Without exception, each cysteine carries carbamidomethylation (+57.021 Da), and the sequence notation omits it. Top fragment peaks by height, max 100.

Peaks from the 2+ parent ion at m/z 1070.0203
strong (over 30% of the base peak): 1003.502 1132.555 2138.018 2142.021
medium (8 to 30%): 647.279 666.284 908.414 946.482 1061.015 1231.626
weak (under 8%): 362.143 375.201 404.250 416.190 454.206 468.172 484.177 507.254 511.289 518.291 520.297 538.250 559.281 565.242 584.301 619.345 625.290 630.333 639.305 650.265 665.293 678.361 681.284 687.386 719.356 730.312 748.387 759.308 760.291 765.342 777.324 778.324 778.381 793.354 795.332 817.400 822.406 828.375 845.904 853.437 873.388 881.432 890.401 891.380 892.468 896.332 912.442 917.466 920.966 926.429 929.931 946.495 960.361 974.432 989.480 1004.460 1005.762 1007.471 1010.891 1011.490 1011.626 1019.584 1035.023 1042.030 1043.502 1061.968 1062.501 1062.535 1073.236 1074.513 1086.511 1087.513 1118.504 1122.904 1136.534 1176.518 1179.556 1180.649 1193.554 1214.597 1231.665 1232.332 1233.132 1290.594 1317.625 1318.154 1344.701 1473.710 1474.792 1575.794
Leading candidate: NATFMTEIVEGPETTNGVTK 99%
Monoisotopic mass: 2138.0201 Da; Mass error: +2.8 ppm; Intensity explained: 39%; Backbone bonds with an ion: 11 of 19; Residues whose order the peaks leave open: N1-M5, E13-T14, G17-K20
Labelled peaks:
ion	m/z
y4	404.250
y5	518.291
y6	619.345
y9	946.482
y10	1003.502
y11	1132.555
y12	1231.626
y13	1344.701
b5	565.242
b6	666.284
b7	795.332
b8	908.414
b9	1007.471
b10	1136.534
b11	1193.554
b12	1290.594
y12-NH3	1214.597
b4-H2O	416.190
b7-H2O	777.324
b8-H2O	890.401
b8-NH3	891.380
b9-H2O	989.480
b10-H2O	1118.504
b11-NH3	1176.518
p-H2O++	1061.015

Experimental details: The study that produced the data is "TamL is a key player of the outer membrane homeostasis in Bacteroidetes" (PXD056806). Species sampled: Flavobacterium johnsoniae. Peptides were produced with trypsin as the protease. For these measurements the instrument was timsTOF Pro.